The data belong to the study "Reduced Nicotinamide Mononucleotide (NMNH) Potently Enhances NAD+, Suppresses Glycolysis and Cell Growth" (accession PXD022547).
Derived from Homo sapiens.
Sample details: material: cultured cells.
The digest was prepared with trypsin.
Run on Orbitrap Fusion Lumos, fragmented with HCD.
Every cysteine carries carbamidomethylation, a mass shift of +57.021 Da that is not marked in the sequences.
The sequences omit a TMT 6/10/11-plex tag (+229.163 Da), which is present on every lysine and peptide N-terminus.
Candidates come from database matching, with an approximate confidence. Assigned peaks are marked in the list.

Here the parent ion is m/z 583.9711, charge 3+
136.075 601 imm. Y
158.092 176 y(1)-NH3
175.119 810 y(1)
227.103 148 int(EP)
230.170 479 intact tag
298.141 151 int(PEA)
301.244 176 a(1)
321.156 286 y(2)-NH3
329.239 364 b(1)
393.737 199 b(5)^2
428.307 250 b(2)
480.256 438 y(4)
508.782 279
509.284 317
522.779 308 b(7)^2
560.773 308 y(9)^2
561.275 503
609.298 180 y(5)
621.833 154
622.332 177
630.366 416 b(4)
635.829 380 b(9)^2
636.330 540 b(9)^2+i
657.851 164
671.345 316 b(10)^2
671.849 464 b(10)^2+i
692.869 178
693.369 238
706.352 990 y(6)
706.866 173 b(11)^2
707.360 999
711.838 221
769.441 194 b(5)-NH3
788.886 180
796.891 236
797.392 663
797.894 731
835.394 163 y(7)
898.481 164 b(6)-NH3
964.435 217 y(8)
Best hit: VVSDREEPEAAYR
Estimated probability: 0.99
Next best: none found
Mods: only the fixed ones | Elemental formula: C72[13C]4H121N20[15N]O26 | Cleavages seen: 11 of 12 | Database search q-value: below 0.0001 | Source protein: Chondroitin sulfate proteoglycan 4 (CSPG4, Q6UVK1) | Organism: Homo sapiens